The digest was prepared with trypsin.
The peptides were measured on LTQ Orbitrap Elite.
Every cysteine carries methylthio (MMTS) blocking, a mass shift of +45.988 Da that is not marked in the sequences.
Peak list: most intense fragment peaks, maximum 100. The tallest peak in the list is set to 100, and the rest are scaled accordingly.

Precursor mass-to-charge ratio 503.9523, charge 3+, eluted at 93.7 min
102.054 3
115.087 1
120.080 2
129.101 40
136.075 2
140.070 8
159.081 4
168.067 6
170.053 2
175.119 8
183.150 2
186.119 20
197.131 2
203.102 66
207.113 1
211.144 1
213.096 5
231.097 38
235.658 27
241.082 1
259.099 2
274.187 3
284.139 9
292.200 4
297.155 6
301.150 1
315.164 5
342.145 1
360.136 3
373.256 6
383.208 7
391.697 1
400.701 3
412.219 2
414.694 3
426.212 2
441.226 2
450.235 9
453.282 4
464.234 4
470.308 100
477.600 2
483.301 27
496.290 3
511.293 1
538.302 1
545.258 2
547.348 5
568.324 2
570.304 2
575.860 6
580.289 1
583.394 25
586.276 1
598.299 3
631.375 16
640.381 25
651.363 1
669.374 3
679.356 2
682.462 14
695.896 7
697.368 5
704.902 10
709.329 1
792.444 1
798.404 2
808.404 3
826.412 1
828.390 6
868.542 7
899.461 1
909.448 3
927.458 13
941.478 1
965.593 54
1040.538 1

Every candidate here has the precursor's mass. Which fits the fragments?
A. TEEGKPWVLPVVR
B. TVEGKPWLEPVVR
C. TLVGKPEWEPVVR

Answer: A
b and y ions that find a matching peak: 22 for A, 8 for B and 8 for C.

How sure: 0.99
Peak labels:
102.05	Imm-E
175.12	y(1)
183.15	int(LP-28)
203.10	a(2)
211.14	int(LP)
231.10	b(2)
235.66	y(4)^2
274.19	y(2)
284.14	int(PW)
292.20	y(5)^2
297.16	int(EGK-18)
315.16	int(EGK)
373.26	y(3)
383.21	int(PWV)
412.22	int(EGKP)
414.69	b(7)^2
453.28	y(4)-17
464.23	b(8)^2
470.31	y(4)
483.30	y(8)^2
496.29	int(PWVL)
545.26	b(5)
547.35	y(9)^2
575.86	y(10)^2
583.39	y(5)
631.38	y(11)-18^2
640.38	y(11)^2
682.46	y(6)
695.90	y(12)-18^2
704.90	y(12)^2
828.39	b(7)
868.54	y(7)
899.46	a(8)
909.45	b(8)-18
927.46	b(8)
965.59	y(8)
1040.54	b(9)